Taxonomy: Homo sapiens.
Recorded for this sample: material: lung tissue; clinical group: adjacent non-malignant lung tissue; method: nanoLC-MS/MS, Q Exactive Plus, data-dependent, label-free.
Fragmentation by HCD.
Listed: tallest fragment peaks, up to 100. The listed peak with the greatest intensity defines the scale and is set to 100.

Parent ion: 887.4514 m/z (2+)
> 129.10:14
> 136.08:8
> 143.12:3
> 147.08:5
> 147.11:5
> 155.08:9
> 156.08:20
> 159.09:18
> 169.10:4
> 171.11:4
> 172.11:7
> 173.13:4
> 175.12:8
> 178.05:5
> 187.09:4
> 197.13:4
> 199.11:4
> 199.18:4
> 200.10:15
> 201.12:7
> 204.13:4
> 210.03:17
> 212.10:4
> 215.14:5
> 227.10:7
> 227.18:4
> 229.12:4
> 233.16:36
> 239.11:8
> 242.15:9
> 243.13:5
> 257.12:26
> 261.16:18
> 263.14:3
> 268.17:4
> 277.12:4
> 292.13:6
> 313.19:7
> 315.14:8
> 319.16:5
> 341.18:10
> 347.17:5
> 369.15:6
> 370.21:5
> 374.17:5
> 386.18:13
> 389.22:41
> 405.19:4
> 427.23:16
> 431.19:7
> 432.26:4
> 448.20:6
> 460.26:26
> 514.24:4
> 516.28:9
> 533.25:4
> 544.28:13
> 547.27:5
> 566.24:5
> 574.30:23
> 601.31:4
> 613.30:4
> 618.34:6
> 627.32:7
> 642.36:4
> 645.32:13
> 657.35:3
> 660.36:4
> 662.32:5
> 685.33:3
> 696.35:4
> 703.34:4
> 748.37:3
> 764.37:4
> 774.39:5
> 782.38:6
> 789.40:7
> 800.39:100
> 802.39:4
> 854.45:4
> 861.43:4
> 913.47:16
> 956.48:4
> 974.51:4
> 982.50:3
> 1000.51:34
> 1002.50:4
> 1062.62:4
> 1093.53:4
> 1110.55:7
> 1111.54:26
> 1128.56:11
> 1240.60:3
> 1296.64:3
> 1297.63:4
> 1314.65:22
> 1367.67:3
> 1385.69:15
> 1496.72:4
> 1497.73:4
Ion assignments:
ion	m/z
y1	156.08
y2	257.12
y3	370.21
y4	427.23
y5	574.30
y6	703.34
y7	800.39
y8	913.47
y9	1000.51
y10	1128.56
y11	1314.65
y12	1385.69
b2	261.16
b3	389.22
b4	460.26
b6	774.39
b7	861.43
b8	974.51
y2-H2O	239.11
y6-H2O	685.33
y7-H2O	782.38
y9-H2O	982.50
y10-H2O	1110.55
y10-NH3	1111.54
y11-H2O	1296.64
y12-H2O	1367.67
y13-NH3	1496.72
y13-H2O++	748.37
a2	233.16
a4	432.26
int(GI-CO)	143.12
int(GI)	171.11
int(QA-CO)	172.11
int(SL-CO)	173.13
int(IT-H2O)	197.13
int(PE-CO)	199.11
int(QA)	200.10
int(SL)	201.12
int(IT)	215.14
int(PE)	227.10
int(IQ)	242.15
int(EF)	277.12
int(IQA)	313.19
int(WQ)	315.14
int(PEF)	374.17
int(QAW)	386.18
int(PEFG)	431.19
int(QAWQ)	514.24
int(PEFGI)	544.28
int(PEFGIT)	645.32
W immonium	159.09
y13-NH3 iso1	1497.73
Top candidate: FIQAWQSLPEFGITH (0.99)
Modified residues: none
Chemical formula: C85H120N20O22
Explained intensity: 72%
From protein: Fermitin family homolog 2 (FERMT2, Q96AC1)
Protein's organism: Homo sapiens